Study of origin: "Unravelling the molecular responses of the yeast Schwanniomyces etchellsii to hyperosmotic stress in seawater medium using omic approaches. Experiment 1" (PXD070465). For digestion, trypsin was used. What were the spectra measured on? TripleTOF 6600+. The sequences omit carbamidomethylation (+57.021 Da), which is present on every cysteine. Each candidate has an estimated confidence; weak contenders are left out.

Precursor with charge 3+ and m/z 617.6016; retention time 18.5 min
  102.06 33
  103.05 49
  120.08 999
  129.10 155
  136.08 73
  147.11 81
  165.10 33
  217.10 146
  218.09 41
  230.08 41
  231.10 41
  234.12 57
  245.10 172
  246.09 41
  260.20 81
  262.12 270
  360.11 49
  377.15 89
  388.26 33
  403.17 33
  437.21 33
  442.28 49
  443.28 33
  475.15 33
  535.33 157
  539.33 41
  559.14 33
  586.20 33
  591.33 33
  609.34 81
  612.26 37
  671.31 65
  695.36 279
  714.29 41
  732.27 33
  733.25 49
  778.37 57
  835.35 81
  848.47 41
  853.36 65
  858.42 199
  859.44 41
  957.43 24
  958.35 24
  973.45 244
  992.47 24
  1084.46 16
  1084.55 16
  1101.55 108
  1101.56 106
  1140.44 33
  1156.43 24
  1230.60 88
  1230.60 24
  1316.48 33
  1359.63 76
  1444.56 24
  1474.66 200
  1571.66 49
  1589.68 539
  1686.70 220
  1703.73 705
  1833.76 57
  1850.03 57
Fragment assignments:
147.11 y(1) +K
260.20 y(2) +I
388.26 y(3) +Q
535.33 y(4) +F
695.36 y(5) +C
858.42 y(6) +Y
973.45 y(7) +D
1101.55 y(8) +K
1230.60 y(9) +E
1359.63 y(10) +E
1474.66 y(11) +D
1589.68 y(12) +D
1703.73 y(13) +N
262.12 b(2) +FN
377.15 b(3) +D
1156.43 b(9)
1316.48 b(10) +C
732.27 b(11)^2+ +F
129.10 y(1)-H2O
671.31 y(10)-H2O^2+
1571.66 y(12)-H2O
245.10 b(2)-NH3
360.11 b(3)-NH3
475.15 b(4)-NH3
1686.70 b(13)-H2O
234.12 a(2)
230.08 int. ND
586.20 int. DYCF
102.06 immonium E
120.08 immonium F
136.08 immonium Y
Best match: FNDDEEKDYCFQIK 99%
PTMs: only the fixed ones
Calculated monoisotopic mass: 1849.7829 Da
Mass error: +0.0 ppm
Share of listed intensity explained: 78%
Cleavages seen: 13 of 13
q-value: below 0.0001